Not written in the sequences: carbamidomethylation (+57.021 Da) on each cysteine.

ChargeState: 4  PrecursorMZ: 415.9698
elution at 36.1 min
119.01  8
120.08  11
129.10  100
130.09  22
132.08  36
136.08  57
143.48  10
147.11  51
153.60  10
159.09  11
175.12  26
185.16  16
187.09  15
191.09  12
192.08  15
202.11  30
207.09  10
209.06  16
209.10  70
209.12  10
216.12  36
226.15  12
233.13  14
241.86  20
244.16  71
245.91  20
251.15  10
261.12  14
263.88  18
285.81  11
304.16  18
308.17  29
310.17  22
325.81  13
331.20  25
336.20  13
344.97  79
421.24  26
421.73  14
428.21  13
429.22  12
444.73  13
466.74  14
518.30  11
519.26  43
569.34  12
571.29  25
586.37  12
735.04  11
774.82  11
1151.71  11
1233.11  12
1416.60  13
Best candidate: AHVLIHCTPIGMSPK [99%]
Modifications: only the fixed ones
Matched intensity: 38%
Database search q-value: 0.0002
From protein: Shikimate dehydrogenase (NADP(+)) (aroE, A0A0K2G7A2)
Location: 196-210
Taxon: Nitrospira moscoviensis
Precursor neutral mass: 1659.850 Da
Stretches of unproven order: A1-H2, L4-H6, C7-T8, P9-I10, G11-M12
Fragment ions:
  129.10 y(1)-18
  130.09 y(1)-17
  147.11 y(1)
  191.09 b(2)-18
  209.10 b(2)
  226.15 y(2)-18
  244.16 y(2)
  308.17 b(3)
  331.20 y(3)
  336.20 b(6)^2
  466.74 b(8)^2
  519.26 y(5)

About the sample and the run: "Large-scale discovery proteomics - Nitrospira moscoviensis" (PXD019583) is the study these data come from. Source organism: Nitrospira moscoviensis. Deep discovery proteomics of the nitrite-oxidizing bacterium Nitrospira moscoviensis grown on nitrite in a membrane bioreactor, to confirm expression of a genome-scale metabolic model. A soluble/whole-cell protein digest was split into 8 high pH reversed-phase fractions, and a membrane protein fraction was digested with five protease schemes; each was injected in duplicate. Experimental condition: run type: fraction series; strain: M-1; genome: NZ_CP011801.1; material: cells; medium: NOB mineral salts medium with nitrite; setting: membrane bioreactor, steady state; extract: soluble protein fraction, high pH reversed-phase fractionated; fraction: high pH fraction 7. Protease for the digest: trypsin. Recorded on Q Exactive.